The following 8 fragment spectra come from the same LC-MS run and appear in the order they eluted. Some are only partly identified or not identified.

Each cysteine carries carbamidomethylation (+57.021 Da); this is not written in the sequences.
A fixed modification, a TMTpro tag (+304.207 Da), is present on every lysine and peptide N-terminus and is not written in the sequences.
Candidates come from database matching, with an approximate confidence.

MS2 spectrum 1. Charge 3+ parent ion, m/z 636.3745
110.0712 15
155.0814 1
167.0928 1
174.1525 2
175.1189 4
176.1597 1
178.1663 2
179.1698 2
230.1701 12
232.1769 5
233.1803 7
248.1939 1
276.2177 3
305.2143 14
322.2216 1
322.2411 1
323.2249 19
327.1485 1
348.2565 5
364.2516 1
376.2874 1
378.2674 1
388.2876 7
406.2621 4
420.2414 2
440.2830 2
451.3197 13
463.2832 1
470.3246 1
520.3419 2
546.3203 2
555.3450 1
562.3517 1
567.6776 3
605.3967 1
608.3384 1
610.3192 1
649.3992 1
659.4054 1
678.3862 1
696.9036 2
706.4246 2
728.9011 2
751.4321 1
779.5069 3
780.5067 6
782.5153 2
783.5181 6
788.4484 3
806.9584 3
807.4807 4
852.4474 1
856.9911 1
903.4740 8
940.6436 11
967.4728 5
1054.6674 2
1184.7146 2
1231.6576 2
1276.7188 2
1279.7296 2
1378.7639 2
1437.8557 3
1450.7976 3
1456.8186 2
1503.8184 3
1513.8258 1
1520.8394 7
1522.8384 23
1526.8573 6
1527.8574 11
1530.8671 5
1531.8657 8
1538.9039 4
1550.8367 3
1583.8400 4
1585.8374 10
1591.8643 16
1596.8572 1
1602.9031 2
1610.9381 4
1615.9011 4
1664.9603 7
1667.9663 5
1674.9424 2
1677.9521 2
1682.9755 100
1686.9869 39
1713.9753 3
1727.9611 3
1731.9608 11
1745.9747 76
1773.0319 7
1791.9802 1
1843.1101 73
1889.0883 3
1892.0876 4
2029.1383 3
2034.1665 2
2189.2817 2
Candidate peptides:
#1 TGM[Oxidation]LEDGKK 85%
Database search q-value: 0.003
From protein: Peptidyl-prolyl cis-trans isomerase FKBP1A (Fkbp1a, Q62658)
Residues: 28-36
Assignments:
- intact tag, 305.2143
- a1+, 378.2674
- b1+, 406.2621
- y1+, 451.3197
- b2+, 463.2832
- b3-CH4SO+, 546.3203
- b3+, 610.3192
- y6++, 649.3992
- b4-CH4SO+, 659.4054
- b8++, 728.9011
- y8++, 751.4321
- b5-CH4SO+, 788.4484
- b5+, 852.4474
- b6-CH4SO+, 903.4740
- y3+, 940.6436
- b6+, 967.4728
- y5+, 1184.7146
- y8-CH4SO+, 1437.8557

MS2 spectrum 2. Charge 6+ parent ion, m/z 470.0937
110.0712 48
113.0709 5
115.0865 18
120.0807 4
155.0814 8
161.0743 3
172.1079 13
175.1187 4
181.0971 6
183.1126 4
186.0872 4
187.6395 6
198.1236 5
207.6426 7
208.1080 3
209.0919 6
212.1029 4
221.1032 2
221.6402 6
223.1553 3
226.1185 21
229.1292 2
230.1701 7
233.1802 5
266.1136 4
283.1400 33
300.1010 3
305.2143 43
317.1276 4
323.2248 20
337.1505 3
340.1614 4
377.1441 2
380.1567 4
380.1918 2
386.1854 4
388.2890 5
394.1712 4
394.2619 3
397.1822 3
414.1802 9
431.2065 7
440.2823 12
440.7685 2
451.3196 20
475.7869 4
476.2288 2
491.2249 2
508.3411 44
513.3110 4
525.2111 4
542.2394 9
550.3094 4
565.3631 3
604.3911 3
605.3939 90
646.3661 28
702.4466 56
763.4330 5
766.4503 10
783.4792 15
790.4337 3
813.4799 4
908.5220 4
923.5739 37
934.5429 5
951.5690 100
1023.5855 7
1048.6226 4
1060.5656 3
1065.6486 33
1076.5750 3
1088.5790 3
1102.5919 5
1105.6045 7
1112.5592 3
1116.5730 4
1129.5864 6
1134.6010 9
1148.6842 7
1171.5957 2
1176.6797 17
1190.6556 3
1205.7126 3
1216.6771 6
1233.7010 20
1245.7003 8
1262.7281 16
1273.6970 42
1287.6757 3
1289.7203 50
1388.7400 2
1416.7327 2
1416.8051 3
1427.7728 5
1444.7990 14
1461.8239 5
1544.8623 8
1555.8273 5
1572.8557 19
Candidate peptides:
#1 PPQRPAPQGGPGQPQGMQPPGK 99%
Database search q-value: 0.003
From protein: Synapsin-2 (Syn2, Q63537)
Residues: 450-471
Assignments:
- internal-GP, 155.0814
- internal-QG, 186.0872
- internal-PQ-CO, 198.1236
- internal-GGP, 212.1029
- internal-PQ, 226.1185
- internal-PQG, 283.1400
- intact tag, 305.2143
- internal-QGM, 317.1276
- internal-PQGG, 340.1614
- internal-PGQP, 380.1918
- internal-PQGM, 414.1802
- b5++, 440.7685
- y1+, 451.3196
- y2+, 508.3411
- internal-PQGMQ, 542.2394
- internal-PQRPA, 550.3094
- y3+, 605.3939
- y4+, 702.4466
- b4-NH3+, 766.4503
- b4+, 783.4792
- y5-NH3+, 813.4799
- a6+, 923.5739
- b6-NH3+, 934.5429
- b6+, 951.5690
- b7+, 1048.6226
- a8+, 1148.6842
- b8+, 1176.6797
- a9+, 1205.7126
- b9-NH3+, 1216.6771
- b9+, 1233.7010
- b10-NH3+, 1273.6970
- a12+, 1416.8051
- b12-NH3+, 1427.7728
- b12+, 1444.7990
- a13+, 1544.8623
- b13-NH3+, 1555.8273
- b13+, 1572.8557

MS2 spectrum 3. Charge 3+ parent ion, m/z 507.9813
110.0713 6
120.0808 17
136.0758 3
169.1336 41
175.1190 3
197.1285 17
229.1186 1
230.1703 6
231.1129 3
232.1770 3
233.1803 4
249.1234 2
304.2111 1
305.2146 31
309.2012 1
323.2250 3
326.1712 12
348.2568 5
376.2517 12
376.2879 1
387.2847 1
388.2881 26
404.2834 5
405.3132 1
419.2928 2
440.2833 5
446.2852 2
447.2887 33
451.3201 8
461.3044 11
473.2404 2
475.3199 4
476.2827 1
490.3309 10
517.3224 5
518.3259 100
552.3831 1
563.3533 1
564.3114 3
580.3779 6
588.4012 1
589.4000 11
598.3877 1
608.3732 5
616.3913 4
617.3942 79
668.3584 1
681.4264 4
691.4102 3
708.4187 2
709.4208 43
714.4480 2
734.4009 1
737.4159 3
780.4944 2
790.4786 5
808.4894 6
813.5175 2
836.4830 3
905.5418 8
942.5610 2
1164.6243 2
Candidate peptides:
#1 AAAVPVE[Dehydrated]FK 65%
Assignments:
- F immonium, 120.0808
- internal-VP-CO, 169.1336
- internal-VP, 197.1285
- intact tag, 305.2146
- a1+, 348.2568
- b1+, 376.2517
- a2+, 419.2928
- b2+, 447.2887
- y1+, 451.3201
- a3+, 490.3309
- b3+, 518.3259
- y2-H2O+, 580.3779
- a4+, 589.4000
- y2+, 598.3877
- b4+, 617.3942
- y3-H2O+, 691.4102
- y3+, 709.4208
- b5+, 714.4480
- y4-H2O+, 790.4786
- y4+, 808.4894
- b6+, 813.5175
- y5+, 905.5418

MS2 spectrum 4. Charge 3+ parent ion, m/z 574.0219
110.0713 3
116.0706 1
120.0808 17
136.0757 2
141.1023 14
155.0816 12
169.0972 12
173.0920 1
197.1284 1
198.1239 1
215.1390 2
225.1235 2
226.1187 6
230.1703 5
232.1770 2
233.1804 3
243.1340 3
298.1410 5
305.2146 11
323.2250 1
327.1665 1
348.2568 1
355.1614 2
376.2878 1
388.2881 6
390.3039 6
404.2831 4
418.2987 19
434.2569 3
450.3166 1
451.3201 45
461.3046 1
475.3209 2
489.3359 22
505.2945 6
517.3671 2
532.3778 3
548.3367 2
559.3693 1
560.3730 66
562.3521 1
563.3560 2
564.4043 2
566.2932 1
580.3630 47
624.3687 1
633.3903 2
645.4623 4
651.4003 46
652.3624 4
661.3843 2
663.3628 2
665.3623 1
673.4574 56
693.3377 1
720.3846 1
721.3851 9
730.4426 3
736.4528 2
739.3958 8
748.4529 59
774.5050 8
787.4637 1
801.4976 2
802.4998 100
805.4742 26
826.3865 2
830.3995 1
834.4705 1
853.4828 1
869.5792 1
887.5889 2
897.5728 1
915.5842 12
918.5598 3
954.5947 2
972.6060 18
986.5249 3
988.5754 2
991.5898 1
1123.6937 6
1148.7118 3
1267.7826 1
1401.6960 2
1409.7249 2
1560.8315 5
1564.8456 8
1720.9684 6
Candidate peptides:
#1 IAALELGPAEK 99%
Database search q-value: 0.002
From protein: Rap1 GTPase-GDP dissociation stimulator 1 (Rap1gds1, A0A0G2K1D2)
Residues: 517-527
Assignments:
- internal-PA-CO, 141.1023
- internal-GP, 155.0816
- internal-PA, 169.0972
- internal-LE-CO, 215.1390
- internal-LE-H2O, 225.1235
- internal-GPA, 226.1187
- internal-LE, 243.1340
- internal-PAE, 298.1410
- intact tag, 305.2146
- internal-GPAE, 355.1614
- a1+, 390.3039
- b1+, 418.2987
- y1+, 451.3201
- b2+, 489.3359
- a3+, 532.3778
- b3+, 560.3730
- y2-H2O+, 562.3521
- y2+, 580.3630
- y3-H2O+, 633.3903
- a4+, 645.4623
- y3+, 651.4003
- b4+, 673.4574
- y4-H2O+, 730.4426
- y4+, 748.4529
- a5+, 774.5050
- y5-H2O+, 787.4637
- b5+, 802.4998
- y5+, 805.4742
- a6+, 887.5889
- b6-H2O+, 897.5728
- b6+, 915.5842
- y6+, 918.5598
- b7-H2O+, 954.5947
- b7+, 972.6060

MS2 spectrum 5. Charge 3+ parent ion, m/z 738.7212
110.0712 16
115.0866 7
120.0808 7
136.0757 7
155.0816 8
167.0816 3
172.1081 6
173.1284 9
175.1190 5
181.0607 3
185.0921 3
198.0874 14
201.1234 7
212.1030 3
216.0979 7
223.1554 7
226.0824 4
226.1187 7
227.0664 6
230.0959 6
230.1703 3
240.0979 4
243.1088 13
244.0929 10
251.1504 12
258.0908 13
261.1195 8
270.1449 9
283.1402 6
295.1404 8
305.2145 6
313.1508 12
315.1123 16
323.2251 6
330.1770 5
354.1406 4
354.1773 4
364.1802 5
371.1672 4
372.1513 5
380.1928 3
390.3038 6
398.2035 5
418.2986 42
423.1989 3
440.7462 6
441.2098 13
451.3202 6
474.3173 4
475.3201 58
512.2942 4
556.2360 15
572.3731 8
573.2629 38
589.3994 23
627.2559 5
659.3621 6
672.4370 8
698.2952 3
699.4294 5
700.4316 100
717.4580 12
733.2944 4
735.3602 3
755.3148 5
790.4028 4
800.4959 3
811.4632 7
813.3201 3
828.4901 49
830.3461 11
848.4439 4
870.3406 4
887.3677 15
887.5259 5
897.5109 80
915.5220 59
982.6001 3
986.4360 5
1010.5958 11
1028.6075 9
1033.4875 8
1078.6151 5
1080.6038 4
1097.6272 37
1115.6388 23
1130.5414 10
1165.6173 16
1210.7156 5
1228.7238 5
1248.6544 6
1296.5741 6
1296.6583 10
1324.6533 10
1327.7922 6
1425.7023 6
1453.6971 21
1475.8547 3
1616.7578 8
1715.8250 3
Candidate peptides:
#1 IGPQQSISLVGPCPSQQN 99%
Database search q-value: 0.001
Assignments:
- internal-GP, 155.0816
- internal-PS-H2O, 167.0816
- internal-SI-CO, 173.1284
- internal-PS, 185.0921
- internal-QS-H2O, 198.0874
- internal-SI, 201.1234
- internal-QS, 216.0979
- internal-PQ, 226.1187
- internal-PC-CO, 230.0959
- y2-H2O+, 243.1088
- y2-NH3+, 244.0929
- internal-PC, 258.0908
- y2+, 261.1195
- internal-GPQ, 283.1402
- internal-PSQ-H2O, 295.1404
- intact tag, 305.2145
- internal-PSQ, 313.1508
- internal-GPC, 315.1123
- internal-PQQ, 354.1773
- y3-H2O+, 371.1672
- y3-NH3+, 372.1513
- a1+, 390.3038
- b1+, 418.2986
- internal-PQQS, 441.2098
- b2+, 475.3201
- y5-NH3+, 556.2360
- b3+, 572.3731
- y5+, 573.2629
- a4+, 672.4370
- internal-PCPSQQ, 698.2952
- b4+, 700.4316
- y6+, 733.2944
- a5+, 800.4959
- b5-NH3+, 811.4632
- y7-NH3+, 813.3201
- b5+, 828.4901
- y7+, 830.3461
- y8-NH3+, 870.3406
- y8+, 887.3677
- a6+, 887.5259
- b6-H2O+, 897.5109
- b6+, 915.5220
- y9+, 986.4360
- b7-H2O+, 1010.5958
- b7+, 1028.6075
- b8-H2O+, 1097.6272
- b8+, 1115.6388
- b9-H2O+, 1210.7156
- b9+, 1228.7238
- b10+, 1327.7922

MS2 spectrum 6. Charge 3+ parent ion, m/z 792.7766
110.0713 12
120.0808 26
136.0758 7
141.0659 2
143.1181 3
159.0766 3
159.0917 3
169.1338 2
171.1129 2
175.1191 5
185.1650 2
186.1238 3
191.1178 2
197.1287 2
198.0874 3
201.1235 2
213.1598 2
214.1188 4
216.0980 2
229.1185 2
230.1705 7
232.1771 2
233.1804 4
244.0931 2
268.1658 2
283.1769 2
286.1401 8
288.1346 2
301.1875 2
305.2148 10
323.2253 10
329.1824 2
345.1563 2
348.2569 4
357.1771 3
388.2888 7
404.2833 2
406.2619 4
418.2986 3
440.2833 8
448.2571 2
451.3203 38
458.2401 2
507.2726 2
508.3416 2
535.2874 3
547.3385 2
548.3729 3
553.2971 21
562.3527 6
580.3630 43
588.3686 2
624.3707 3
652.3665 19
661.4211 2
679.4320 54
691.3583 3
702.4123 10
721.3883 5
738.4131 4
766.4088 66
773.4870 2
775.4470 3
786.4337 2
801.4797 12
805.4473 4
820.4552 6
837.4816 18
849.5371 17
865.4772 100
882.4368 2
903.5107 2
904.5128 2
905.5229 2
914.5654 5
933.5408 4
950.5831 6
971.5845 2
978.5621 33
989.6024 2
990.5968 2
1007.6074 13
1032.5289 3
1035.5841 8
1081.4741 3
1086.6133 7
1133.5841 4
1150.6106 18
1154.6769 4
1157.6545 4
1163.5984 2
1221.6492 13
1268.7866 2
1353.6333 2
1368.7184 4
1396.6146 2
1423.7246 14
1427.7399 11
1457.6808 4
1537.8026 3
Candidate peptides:
#1 TM[Oxidation]VNVLGDAFGTGIVEK isolated at M+1 99%
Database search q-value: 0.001
From protein: Excitatory amino acid transporter 3 (Slc1a1, P51907)
Residues: 447-463
Assignments:
- F immonium, 120.0808
- internal-GT-H2O, 141.0659
- internal-LG-CO, 143.1181
- internal-GT, 159.0766
- internal-LG, 171.1129
- internal-VL-CO, 185.1650
- internal-VN-CO, 186.1238
- internal-GTG-H2O, 198.0874
- internal-VE-CO, 201.1235
- internal-VL, 213.1598
- internal-VN, 214.1188
- internal-GTG, 216.0980
- internal-VE, 229.1185
- internal-GDA, 244.0931
- internal-LGD, 286.1401
- intact tag, 305.2148
- internal-GTGI, 329.1824
- internal-LGDA, 357.1771
- b1+, 406.2619
- y1+, 451.3203
- b2-H2O+, 535.2874
- b2+, 553.2971
- y2-H2O+, 562.3527
- y2+, 580.3630
- b3-CH4SO+, 588.3686
- a3+, 624.3707
- b3+, 652.3665
- y3-H2O+, 661.4211
- y3+, 679.4320
- b4-CH4SO+, 702.4123
- a4+, 738.4131
- b4+, 766.4088
- parent-H2O+++, 786.4337
- b5-CH4SO+, 801.4797
- a5+, 837.4816
- y5+, 849.5371
- b5+, 865.4772
- y15-NH3++, 903.5107
- b6-CH4SO+, 914.5654
- y6+, 950.5831
- b7-CH4SO+, 971.5845
- b6+, 978.5621
- y7-H2O+, 989.6024
- y7+, 1007.6074
- b7+, 1035.5841
- b8-CH4SO+, 1086.6133
- b8-NH3+, 1133.5841
- b8+, 1150.6106
- y8+, 1154.6769
- b9-CH4SO+, 1157.6545
- b9+, 1221.6492
- b10+, 1368.7184

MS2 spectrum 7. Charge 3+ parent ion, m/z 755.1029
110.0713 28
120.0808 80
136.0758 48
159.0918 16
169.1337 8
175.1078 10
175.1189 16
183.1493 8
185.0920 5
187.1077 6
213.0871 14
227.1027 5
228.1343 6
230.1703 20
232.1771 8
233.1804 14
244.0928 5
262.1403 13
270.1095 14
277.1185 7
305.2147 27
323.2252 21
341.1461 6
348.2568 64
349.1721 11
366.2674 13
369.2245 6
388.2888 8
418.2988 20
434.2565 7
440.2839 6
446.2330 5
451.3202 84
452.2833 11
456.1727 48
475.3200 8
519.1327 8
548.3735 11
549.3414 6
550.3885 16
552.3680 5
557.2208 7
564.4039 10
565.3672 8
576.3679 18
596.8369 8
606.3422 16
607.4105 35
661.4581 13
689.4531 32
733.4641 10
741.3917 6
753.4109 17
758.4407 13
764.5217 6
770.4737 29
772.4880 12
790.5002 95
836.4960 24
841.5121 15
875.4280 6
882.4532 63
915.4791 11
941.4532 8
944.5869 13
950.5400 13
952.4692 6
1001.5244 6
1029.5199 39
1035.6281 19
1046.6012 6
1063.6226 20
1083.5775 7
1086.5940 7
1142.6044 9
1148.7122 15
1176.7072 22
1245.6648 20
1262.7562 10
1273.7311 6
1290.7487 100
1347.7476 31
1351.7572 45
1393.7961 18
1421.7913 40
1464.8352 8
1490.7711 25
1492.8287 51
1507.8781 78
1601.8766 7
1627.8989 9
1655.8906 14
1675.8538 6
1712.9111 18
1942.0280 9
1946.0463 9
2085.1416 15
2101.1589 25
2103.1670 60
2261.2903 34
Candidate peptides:
#1 FRLDNLLNMAYGVK isolated at M+1 98%
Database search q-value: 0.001
Assignments:
- F immonium, 120.0808
- Y immonium, 136.0758
- intact tag, 305.2147
- y1+, 451.3202
- b1+, 452.2833
- y2+, 550.3885
- y3+, 607.4105
- y4+, 770.4737
- b4+, 836.4960
- y5+, 841.5121
- b5+, 950.5400
- a6+, 1035.6281
- b6-NH3+, 1046.6012
- b6+, 1063.6226
- y7+, 1086.5940
- a7+, 1148.7122
- b7+, 1176.7072
- a8+, 1262.7562
- b8-NH3+, 1273.7311
- b8+, 1290.7487
- a9+, 1393.7961
- b9+, 1421.7913
- a10+, 1464.8352
- b10+, 1492.8287
- a11+, 1627.8989
- b11+, 1655.8906
- b12+, 1712.9111

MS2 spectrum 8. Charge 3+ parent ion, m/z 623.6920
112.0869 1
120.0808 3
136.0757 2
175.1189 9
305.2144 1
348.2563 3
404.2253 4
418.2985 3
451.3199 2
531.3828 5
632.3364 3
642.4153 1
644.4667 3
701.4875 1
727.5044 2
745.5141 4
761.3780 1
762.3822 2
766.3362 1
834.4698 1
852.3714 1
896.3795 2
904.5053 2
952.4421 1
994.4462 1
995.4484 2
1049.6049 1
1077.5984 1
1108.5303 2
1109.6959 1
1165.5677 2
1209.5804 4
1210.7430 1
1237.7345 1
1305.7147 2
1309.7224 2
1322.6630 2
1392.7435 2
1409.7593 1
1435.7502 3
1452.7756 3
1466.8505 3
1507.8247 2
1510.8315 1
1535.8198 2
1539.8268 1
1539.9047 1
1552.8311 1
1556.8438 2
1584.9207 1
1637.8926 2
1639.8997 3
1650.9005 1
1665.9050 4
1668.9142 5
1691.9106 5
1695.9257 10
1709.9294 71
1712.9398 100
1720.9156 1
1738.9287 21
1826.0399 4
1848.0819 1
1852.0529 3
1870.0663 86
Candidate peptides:
#1 ILITIVEEVETQR + a sodium ion in place of a proton (+21.982 Da) (site open) 40%
Assignments:
- R-NH3 immonium, 112.0869
- y1+, 175.1189
- intact tag, 305.2144
- y3+, 404.2253
- b1+, 418.2985
- b2+, 531.3828
- y5+, 632.3364
- b3+, 644.4667
- b4-H2O+, 727.5044
- b4+, 745.5141
- y6+, 761.3780
- y8-NH3+, 994.4462
- b8+, 1237.7345

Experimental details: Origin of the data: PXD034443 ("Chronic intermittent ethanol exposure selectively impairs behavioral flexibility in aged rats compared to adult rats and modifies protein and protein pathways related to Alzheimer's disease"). Organism(s): Rattus norvegicus. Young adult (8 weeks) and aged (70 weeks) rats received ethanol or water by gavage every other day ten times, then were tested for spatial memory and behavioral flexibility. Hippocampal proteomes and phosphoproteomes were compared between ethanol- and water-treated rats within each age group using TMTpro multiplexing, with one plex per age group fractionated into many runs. Recorded for this sample: material: hippocampus; time: aged (70 weeks old at start); tmt mix: ethanol gavage and water gavage rats; fraction: 7. Proteins were proteolysed with trypsin. Instrument of acquisition: Q Exactive HF.